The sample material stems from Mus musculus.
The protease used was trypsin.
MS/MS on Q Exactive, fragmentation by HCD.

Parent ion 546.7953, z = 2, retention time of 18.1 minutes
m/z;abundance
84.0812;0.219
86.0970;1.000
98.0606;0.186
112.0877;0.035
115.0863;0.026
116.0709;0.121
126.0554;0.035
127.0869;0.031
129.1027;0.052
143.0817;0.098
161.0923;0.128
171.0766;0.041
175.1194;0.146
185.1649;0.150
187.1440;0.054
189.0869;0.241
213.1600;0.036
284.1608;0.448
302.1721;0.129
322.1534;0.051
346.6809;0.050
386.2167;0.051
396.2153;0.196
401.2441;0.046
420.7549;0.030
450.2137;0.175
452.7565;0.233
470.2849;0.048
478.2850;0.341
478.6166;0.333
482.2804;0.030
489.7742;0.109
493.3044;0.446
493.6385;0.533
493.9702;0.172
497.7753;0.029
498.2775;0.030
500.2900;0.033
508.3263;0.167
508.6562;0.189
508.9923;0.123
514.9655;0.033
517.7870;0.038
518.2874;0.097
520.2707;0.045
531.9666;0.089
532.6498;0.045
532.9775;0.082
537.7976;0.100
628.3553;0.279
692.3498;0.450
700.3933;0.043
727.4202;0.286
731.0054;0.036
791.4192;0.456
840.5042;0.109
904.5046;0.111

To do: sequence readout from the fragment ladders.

A precursor at m/z 546.7953 with charge 2+ means a neutral mass of 1091.576 Da.

Take water plus a proton (19.018) as the start and read the y series from the C-terminus:
y1 175.1194: +156.1016 = R
y2 322.1534: +147.0340 = M(+15.99)
y3 450.2137: +128.0603 = Q
y(n) 692.3498: +242.1361 = tentatively E + L/I, or K + N, order unknown
y(n) 791.4192: +99.0694 = V
y(n) 904.5046: +113.0854 = L/I
From the final y ion to the whole peptide (MH+): 188.08 = tentatively G + M, or S + T, order unknown

b series (read from the N-terminus; start 1.007, a proton):
b2 189.0869: +188.0796 = tentatively G + M, or S + T, order unknown
b3 302.1721: +113.0852 = L/I
b4 401.2441: +99.0720 = V

Combined: [188.0796 Da]LV[242.1361 Da]QM[Oxidation]R. These steps give only the mass of each gap. L = Leu or Ile.

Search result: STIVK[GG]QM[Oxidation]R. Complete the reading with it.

ST accounts for the 188.0796 gap (calc. 188.080).
K[GG] accounts for the 242.1361 gap (calc. 242.138).
The peptide's calculated mass is 1091.576 Da.

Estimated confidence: confident
Assigned peaks: 86.0970 = L/I immonium; 112.0877 = R-NH3 immonium; 161.0923 = a2; 171.0766 = b2-H2O; 175.1194 = y1; 185.1649 = int. IV-CO; 189.0869 = b2; 213.1600 = int. IV; 284.1608 = b3-H2O; 302.1721 = b3; 322.1534 = y2; 346.6809 = y4^2; 386.2167 = b6^2; 396.2153 = y5^2; 401.2441 = b4; 420.7549 = y6-CH4SO^2; 450.2137 = y3; 452.7565 = y6^2; 537.7976 = p-H2O^2; 628.3553 = y4-CH4SO; 692.3498 = y4; 727.4202 = y5-CH4SO; 791.4192 = y5; 840.5042 = y6-CH4SO; 904.5046 = y6